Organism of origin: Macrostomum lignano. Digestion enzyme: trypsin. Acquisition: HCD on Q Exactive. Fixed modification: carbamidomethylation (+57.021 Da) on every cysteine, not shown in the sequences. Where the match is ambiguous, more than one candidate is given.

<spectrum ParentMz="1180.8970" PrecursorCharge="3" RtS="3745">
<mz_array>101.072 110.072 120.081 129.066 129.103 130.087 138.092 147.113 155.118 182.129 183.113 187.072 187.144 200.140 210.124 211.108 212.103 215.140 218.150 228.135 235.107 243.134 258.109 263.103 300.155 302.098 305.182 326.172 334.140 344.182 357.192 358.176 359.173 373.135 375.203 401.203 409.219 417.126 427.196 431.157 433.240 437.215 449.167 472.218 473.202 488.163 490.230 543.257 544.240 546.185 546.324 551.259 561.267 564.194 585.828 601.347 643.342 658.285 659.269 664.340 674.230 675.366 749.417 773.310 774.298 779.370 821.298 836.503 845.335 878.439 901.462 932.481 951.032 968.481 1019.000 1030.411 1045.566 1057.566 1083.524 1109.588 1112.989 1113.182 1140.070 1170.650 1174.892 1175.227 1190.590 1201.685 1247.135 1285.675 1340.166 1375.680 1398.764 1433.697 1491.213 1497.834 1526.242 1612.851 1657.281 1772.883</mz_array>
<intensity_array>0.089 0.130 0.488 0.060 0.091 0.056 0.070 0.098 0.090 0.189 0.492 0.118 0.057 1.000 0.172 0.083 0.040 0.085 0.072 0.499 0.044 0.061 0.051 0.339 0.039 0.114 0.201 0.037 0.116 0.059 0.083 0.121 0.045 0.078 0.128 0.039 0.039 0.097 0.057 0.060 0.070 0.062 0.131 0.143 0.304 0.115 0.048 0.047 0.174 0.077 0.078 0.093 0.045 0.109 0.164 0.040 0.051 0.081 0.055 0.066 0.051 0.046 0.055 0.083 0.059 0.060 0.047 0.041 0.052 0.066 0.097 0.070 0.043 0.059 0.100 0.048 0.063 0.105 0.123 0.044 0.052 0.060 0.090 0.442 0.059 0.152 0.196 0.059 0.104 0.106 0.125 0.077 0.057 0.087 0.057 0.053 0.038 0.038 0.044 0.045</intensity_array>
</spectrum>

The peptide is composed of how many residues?
31 residues.

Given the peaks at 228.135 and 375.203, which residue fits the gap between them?
That is a gap of 147.068, so it matches phenylalanine (F) (residue mass 147.068).

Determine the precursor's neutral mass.
Using (m/z − 1.00728) × 3, the mass is 3539.669 Da.

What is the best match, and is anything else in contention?
QVFDADDAGEITLETYCDVLDIRPEELQSAK
Match probability: 0.99

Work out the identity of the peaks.
a_2 (200.14) | b_2 (228.14) | imm(F) (120.08) | y_10 (1170.65) | int FD (263.10) | b_4-NH3 (473.20) | y_3 (305.18) | y_20 2+ (1190.59) | b_5-NH3 (544.24) | b_2-H2O (210.12) | y_10 2+ (585.83) | p-NH3 3+ (1175.23) | b_4-H2O (472.22) | int FDAD (449.17) | b_3 (375.20) | y_23 2+ (1340.17) | y_18 2+ (1083.52) | b_3-NH3 (358.18) | int DA (187.07) | int FDA (334.14) | int DAD (302.10) | y_11 (1285.68) | y_9 (1057.57) | y_21 2+ (1247.14) | y_17 2+ (1019.00) | y_1 (147.11) | y_8 (901.46) | int DADD (417.13) | y_1-H2O (129.10) | y_19 2+ (1140.07) | a_1 (101.07) | int IT (215.14) | b_3-H2O (357.19) | b_7-H2O (773.31) | b_2-NH3 (211.11) | b_6-H2O (658.29) | int ADDA (373.14) | y_5 (546.32) | y_24 2+ (1375.68) | y_2 (218.15) | y_4 (433.24) | y_15-NH3 2+ (878.44) | int EI (243.13) | int AG (129.07) | y_16 2+ (968.48) | b_7-NH3 (774.30) | int EIT (344.18) | p-H2O 3+ (1174.89) | y_12 (1398.76) | int IT-CO (187.14) | y_1-NH3 (130.09) | y_13 2+ (749.42) | b_6-NH3 (659.27) | y_13 (1497.83) | b_8-NH3 (845.34) | int AGE (258.11) | y_11 2+ (643.34) | b_10-H2O (1030.41) | b_4 (490.23) | b_5-H2O (543.26) | y_6 (675.37) | y_15 (1772.88) | b_5 (561.27) | y_29 2+ (1657.28) | int FD-CO (235.11) | int GEIT (401.20) | int GEI (300.16) | y_27 2+ (1526.24) | y_14 (1612.85) | int EIT-H2O (326.17)

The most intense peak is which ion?
That's a_2 at m/z 200.140, in other words the first 2 residues (QV), charge 1+, minus CO.

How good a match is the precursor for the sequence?
That is an error of +2.2 ppm, since the calculated m/z is 1180.8944.

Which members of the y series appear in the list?
y1, y2, y3, y4, y5, y6, y8, y9, y10, y11, y12, y13, y14, y15, y16, y17, y18, y19, y20, y21, y23, y24, y27 and y29.

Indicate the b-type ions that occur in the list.
b2, b3, b4 and b5.